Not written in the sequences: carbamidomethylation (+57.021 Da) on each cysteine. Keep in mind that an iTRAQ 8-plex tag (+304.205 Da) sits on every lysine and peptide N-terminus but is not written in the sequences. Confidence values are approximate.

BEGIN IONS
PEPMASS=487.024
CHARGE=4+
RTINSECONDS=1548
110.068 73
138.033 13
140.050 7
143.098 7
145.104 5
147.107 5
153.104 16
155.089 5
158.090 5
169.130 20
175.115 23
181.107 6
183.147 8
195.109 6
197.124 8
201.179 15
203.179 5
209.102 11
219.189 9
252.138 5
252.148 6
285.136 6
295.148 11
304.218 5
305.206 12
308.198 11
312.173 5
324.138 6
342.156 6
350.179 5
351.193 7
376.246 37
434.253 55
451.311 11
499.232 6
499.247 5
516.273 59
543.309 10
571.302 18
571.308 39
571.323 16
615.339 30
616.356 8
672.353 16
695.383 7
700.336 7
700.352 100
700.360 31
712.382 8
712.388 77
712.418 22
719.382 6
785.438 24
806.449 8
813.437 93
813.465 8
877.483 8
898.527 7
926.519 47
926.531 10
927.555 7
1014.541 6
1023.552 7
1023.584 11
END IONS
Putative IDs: {"EHEILPPLPVGFHR": 0.90}
Modifications: only the fixed ones
Monoisotopic mass: 1944.0888 Da
Intensity explained: 50%
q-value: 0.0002
Measured neutral mass: 1944.067 Da
Stretches of unproven order: P7-L8, G11-F12
Fragment annotation:
ion	m/z
b4	813.437
y6	712.388
y4	516.273
b1	434.253
b5	926.519
b2	571.308
b3	700.360
y5	615.339
a4	785.438
y1	175.115
a3	672.353
int LPP	308.198
y2-17	295.148
b6	1023.584
a2	543.309
a5	898.527
int GFH	342.156
y1-17	158.090
y2	312.173
y4-17	499.247

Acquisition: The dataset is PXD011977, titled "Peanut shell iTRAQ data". The sample was prepared from Arachis hypogaea. Protease for the digest: trypsin. Note that the instrument was TripleTOF 5600.